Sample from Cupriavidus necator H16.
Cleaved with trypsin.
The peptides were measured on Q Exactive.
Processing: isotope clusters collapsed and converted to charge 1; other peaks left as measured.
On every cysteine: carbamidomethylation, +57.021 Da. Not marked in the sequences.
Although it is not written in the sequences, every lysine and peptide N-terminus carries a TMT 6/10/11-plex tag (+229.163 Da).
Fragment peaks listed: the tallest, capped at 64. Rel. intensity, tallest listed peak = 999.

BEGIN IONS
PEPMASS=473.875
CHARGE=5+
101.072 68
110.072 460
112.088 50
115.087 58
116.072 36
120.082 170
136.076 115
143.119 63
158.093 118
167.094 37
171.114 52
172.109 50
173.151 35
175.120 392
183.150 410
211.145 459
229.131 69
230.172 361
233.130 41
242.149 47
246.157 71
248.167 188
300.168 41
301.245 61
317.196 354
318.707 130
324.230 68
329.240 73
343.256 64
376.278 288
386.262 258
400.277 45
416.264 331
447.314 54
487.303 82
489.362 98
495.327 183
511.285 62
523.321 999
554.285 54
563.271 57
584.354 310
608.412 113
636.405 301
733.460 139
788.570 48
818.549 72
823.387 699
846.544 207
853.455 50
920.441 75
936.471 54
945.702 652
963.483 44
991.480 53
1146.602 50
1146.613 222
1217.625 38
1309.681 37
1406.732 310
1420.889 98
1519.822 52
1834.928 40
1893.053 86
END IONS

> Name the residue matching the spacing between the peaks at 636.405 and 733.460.
Gap 97.055: proline (P), residue mass 97.053.

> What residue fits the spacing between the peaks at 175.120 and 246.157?
Subtraction gives 71.037, which matches the residue mass of alanine (A) (71.037).

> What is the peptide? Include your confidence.
VGHIPLIPYHRPGDPAVAAR
Probability: 0.99

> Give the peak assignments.
523.32  b3
110.07  Imm-H
211.15  int(IP)
183.15  int(IP-CO)
175.12  y1
230.17  tag ion
317.20  y3
416.26  y4
1406.73  y13
584.35  y6
636.41  b4
386.26  b2
1146.61  y11
846.54  b6
495.33  a3
733.46  b5
318.71  b4++
158.09  y1-NH3
136.08  Imm-Y
608.41  a4
487.30  y5
329.24  b1
818.55  a6
246.16  y2
229.13  y2-NH3
324.23  int(IPL)
143.12  int(AV-CO)
301.25  a1
554.29  int(PYHR)
171.11  int(AV)
1519.82  y14
112.09  Imm-R-NH3
853.46  y9
242.15  int(AVA)
300.17  y3-NH3
1309.68  y12

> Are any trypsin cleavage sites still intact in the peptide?
Missed sites: 0.

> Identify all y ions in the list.
y1, y2, y3, y4, y5, y6, y9, y11, y12, y13 and y14.

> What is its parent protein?
3-oxo-tetronate 4-phosphate decarboxylase (otnC, Q0KBC9), residues 125 to 144.

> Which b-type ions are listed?
b1, b2, b3, b4, b5 and b6.